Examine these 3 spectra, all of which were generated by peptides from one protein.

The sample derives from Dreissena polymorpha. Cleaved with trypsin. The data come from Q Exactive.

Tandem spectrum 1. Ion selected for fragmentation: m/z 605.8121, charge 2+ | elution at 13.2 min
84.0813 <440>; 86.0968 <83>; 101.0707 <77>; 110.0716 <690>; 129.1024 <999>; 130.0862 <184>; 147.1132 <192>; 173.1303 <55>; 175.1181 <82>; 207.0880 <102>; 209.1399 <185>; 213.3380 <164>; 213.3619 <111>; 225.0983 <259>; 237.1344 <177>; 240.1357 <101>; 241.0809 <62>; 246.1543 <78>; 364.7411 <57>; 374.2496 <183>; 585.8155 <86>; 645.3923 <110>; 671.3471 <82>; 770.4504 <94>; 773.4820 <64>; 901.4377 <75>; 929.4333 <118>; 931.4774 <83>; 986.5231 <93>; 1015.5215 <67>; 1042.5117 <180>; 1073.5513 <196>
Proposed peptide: HSTDLPADARK
Confidence: 0.99
Peak identities:
147.1132 → y1
374.2496 → y3
770.4504 → y7
986.5231 → y9
1073.5513 → y10
225.0983 → b2
129.1024 → y1-18
130.0862 → y1-17
207.0880 → b2-18
84.0813 → imm. K-17
86.0968 → imm. L/I
110.0716 → imm. H

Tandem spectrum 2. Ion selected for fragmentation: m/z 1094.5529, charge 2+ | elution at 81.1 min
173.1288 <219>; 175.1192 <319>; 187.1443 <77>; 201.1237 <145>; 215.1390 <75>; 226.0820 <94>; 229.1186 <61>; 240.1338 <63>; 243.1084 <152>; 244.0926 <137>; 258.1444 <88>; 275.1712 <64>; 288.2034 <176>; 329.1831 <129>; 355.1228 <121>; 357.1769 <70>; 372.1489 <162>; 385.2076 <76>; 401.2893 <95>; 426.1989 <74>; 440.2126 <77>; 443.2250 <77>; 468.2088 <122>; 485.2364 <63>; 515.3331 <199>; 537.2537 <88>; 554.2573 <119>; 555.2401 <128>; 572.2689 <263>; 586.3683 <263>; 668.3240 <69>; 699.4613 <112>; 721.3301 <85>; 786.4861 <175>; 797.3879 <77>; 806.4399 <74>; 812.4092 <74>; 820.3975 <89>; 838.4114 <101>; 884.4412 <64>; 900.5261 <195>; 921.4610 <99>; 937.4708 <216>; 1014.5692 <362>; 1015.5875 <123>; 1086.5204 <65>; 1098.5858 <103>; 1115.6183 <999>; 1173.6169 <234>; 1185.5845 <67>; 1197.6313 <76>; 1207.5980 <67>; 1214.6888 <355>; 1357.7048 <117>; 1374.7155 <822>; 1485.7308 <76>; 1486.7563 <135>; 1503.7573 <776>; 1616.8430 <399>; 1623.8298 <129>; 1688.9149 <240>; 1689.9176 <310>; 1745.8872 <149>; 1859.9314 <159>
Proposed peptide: SIQNELEC(cam)VTNNSLANIIR
Confidence: 0.99
Peak identities:
175.1192 → y1
288.2034 → y2
401.2893 → y3
515.3331 → y4
586.3683 → y5
786.4861 → y7
900.5261 → y8
1014.5692 → y9
1115.6183 → y10
1214.6888 → y11
1374.7155 → y12
1503.7573 → y13
1616.8430 → y14
1745.8872 → y15
1859.9314 → y16
201.1237 → b2
329.1831 → b3
443.2250 → b4
572.2689 → b5
1098.5858 → y10-17
921.4610 → y16-18^2
426.1989 → b4-17
554.2573 → b5-18
555.2401 → b5-17
668.3240 → b6-17
173.1288 → a2
226.0820 → int(NE-18)
243.1084 → int(QN)
244.0926 → int(NE)
357.1769 → int(NEL)
372.1489 → int(QNE)
485.2364 → int(IQNE)

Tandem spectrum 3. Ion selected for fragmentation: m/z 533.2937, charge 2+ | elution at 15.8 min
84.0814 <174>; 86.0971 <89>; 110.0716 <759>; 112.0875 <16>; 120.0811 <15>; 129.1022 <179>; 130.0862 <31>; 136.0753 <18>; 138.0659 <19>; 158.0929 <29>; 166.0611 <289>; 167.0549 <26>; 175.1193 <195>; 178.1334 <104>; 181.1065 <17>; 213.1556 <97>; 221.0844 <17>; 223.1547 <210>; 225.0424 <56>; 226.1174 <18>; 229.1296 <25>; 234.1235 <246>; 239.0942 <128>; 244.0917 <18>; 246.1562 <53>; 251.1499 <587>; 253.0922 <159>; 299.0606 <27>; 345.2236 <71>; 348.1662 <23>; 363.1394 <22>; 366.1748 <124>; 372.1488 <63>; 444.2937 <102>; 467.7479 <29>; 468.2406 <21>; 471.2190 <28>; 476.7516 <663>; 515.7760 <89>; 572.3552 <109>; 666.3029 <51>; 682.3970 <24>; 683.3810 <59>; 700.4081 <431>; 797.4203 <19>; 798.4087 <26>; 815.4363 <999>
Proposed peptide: LHDQQVVAR
Confidence: 0.99
Peak identities:
175.1193 → y1
246.1562 → y2
345.2236 → y3
444.2937 → y4
572.3552 → y5
700.4081 → y6
815.4363 → y7
476.7516 → y8^2
251.1499 → b2
366.1748 → b3
158.0929 → y1-17
229.1296 → y2-17
683.3810 → y6-17
797.4203 → y7-18
798.4087 → y7-17
467.7479 → y8-18^2
468.2406 → y8-17^2
348.1662 → b3-18
223.1547 → a2
244.0917 → int(DQ)
253.0922 → int(HD)
372.1488 → int(DQQ)
471.2190 → int(DQQV)
86.0971 → imm. L/I
110.0716 → imm. H
112.0875 → imm. R-17

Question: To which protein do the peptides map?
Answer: Wiskott-Aldrich syndrome protein family member (DPMN_050697, A0A9D4HNB3).

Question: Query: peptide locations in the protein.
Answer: SIQNELECVTNNSLANIIR (21-39), LHDQQVVAR (106-114), HSTDLPADARK (239-249).

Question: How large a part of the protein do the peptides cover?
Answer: 39 out of 611 residues (6%).